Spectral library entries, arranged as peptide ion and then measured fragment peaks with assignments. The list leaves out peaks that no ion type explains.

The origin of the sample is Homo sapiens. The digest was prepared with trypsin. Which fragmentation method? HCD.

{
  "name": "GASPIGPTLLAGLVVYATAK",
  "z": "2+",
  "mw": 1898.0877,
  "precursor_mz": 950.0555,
  "msms": {"101.072": [20, "a2"], "127.087": [7, "internal-GP-CO"], "129.066": [12, "b2"], "129.103": [50, "y1-H2O"], "130.087": [18, "y1-NH3"], "136.076": [57, "immonium Y"], "143.118": [20, "internal-IG-CO"], "147.113": [45, "y1"], "155.081": [16, "internal-GP"], "157.098": [15, "internal-SP-CO"], "171.113": [13, "internal-IG"], "183.150": [84, "internal-PI-CO"], "185.092": [25, "internal-SP"], "185.165": [7, "internal-LV-CO"], "187.144": [6, "internal-TL-CO"], "197.129": [17, "internal-TL-H2O"], "199.108": [7, "internal-PT"], "199.181": [8, "internal-LL-CO"], "200.140": [8, "y2-H2O"], "201.124": [19, "y2-NH3"], "211.144": [36, "internal-PI"], "213.161": [8, "internal-LV"], "215.140": [17, "internal-TL"], "216.099": [21, "b3"], "218.149": [17, "y2"], "227.175": [7, "internal-LL"], "238.118": [7, "internal-ASP-H2O"], "256.129": [15, "internal-ASP"], "268.166": [35, "internal-PIG"], "270.181": [7, "internal-GLV"], "295.140": [29, "b4-H2O"], "313.152": [25, "b4"], "319.198": [20, "y3"], "341.218": [20, "internal-AGLV"], "355.200": [13, "internal-SPIG"], "390.237": [26, "y4"], "398.239": [20, "a5"], "426.234": [22, "b5"], "455.262": [15, "a6"], "465.243": [17, "b6-H2O"], "483.255": [43, "b6"], "553.293": [34, "y5"], "652.364": [22, "y6"], "708.926": [7, "y14²⁺"], "709.428": [8, "y14²⁺ 13C"], "737.431": [14, "y15²⁺"], "751.431": [23, "y7"], "776.430": [15, "b9-H2O"], "794.439": [16, "b9"], "833.503": [14, "y17-H2O²⁺"], "842.507": [100, "y17²⁺"], "886.020": [26, "y18²⁺"], "907.516": [6, "b10"], "921.542": [62, "y9"], "992.581": [75, "y10"], "1105.663": [67, "y11"], "1218.751": [13, "y12"], "1219.750": [14, "y12 13C"], "1416.851": [78, "y14"], "1473.871": [79, "y15"]}
}
Posterior probability: 99%

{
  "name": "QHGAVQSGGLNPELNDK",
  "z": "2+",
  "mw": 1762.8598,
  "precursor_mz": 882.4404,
  "msms": {"101.072": [2, "a1"], "110.072": [9, "immonium H"], "129.103": [11, "y1-H2O"], "130.086": [3, "y1-NH3"], "147.113": [10, "y1"], "199.108": [2, "internal-PE-CO"], "227.103": [6, "internal-PE"], "228.134": [3, "internal-VQ"], "248.114": [13, "b2-H2O"], "249.098": [30, "b2-NH3"], "262.140": [8, "y2"], "266.125": [17, "b2"], "306.117": [11, "b3-NH3"], "323.146": [6, "b3"], "340.186": [2, "internal-PEL"], "359.153": [2, "y3-NH3"], "376.182": [17, "y3"], "377.154": [25, "b4-NH3"], "394.185": [5, "b4"], "476.225": [17, "b5-NH3"], "489.270": [13, "y4"], "493.251": [10, "b5"], "525.263": [2, "b11²⁺"], "565.277": [2, "b12-NH3²⁺"], "569.260": [6, "internal-PELND"], "603.300": [2, "b6-H2O"], "604.283": [9, "b6-NH3"], "621.310": [3, "b6"], "691.320": [2, "b7-NH3"], "698.333": [5, "y6-NH3"], "708.339": [3, "b7"], "715.362": [36, "y6"], "818.407": [7, "y16²⁺"], "829.403": [10, "y7"], "873.431": [73, "parent-H2O²⁺"], "873.928": [100, "parent-NH3²⁺"], "917.453": [2, "b10-H2O"], "918.446": [3, "b10-NH3"], "999.516": [3, "y9"], "1031.505": [10, "b11-H2O"], "1032.491": [13, "b11-NH3"], "1049.503": [3, "b11"], "1056.544": [10, "y10"], "1143.560": [17, "y11"], "1254.595": [9, "y12-NH3"], "1257.593": [6, "b13-H2O"], "1271.611": [14, "y12"], "1370.689": [12, "y13"], "1441.733": [2, "y14"], "1498.762": [20, "y15"]}
}
Posterior probability: 99%